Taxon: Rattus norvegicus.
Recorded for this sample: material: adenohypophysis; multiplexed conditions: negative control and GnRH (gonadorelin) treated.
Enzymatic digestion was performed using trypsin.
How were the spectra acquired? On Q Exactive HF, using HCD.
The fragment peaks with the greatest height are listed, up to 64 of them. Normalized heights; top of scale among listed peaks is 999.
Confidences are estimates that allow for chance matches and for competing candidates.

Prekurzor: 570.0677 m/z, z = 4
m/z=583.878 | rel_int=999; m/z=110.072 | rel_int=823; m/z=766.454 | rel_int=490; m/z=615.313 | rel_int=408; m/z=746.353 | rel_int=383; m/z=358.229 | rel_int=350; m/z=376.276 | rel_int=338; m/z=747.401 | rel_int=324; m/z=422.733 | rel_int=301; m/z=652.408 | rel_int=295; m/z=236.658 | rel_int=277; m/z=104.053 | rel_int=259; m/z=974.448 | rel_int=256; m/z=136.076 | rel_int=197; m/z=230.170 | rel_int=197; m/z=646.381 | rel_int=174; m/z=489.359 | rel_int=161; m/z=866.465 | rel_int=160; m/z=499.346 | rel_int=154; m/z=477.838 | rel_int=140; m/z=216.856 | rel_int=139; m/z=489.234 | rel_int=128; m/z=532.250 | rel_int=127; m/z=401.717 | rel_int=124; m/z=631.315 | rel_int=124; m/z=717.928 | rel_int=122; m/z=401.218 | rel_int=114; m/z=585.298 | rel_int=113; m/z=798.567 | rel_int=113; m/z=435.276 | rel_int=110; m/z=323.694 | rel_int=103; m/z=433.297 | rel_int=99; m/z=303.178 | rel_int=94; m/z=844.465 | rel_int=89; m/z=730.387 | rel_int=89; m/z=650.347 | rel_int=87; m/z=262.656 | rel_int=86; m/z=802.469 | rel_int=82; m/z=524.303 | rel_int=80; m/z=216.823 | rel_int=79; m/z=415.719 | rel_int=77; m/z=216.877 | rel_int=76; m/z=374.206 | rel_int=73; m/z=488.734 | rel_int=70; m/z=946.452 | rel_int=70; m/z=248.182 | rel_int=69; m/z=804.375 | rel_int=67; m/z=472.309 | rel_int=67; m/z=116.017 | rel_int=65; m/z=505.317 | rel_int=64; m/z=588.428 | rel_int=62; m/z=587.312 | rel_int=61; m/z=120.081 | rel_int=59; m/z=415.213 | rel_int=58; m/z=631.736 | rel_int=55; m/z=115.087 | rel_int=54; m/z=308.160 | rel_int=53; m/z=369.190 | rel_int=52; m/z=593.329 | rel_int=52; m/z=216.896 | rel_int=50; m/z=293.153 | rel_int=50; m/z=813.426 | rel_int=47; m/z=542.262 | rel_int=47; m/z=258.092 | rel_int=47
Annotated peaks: y1 +K[TMT6plex] at 376.276, y2 +I at 489.359, y3 +V at 588.428, y5 +PL at 798.567, y6++ +R at 477.838, y8++ +PD at 583.878, y9++ +H at 652.408, y9+++ at 435.276, y10++ +M at 717.928, y11++ +P at 766.454, b1 +[TMT6plex]-Q at 358.229, b3 +PC[Carbamidomethyl] at 615.313, b4 +M at 746.353, b6 +PM at 974.448, a3 at 587.312, a6 at 946.452, internal PC[Carbamidomethyl] at 258.092, internal PDR at 369.190, imm. M at 104.053, imm. H at 110.072, intact tag at 230.170
Rank 1: [TMT6plex]-QPC[Carbamidomethyl]MPMHPDRPLVIK[TMT6plex]
Assignment confidence: firm, 99%
Monoisotopic mass: 2276.2362 Da | Error: +2.4 ppm | Protein match: Signal transducer and activator of transcription 3 (Stat3, P52631) | Residues: 326-340 | Observed mass: 2276.242 Da
Another precursor seems to contribute: [TMT6plex]-GVLM[Oxidation]YGPPGC[Carbamidomethyl]GK[TMT6plex] [z=3] - y2 at 433.297, b3 at 499.346, y3 at 593.329, b4 at 646.381, y4 at 650.347, y5 at 747.401, b6 at 866.465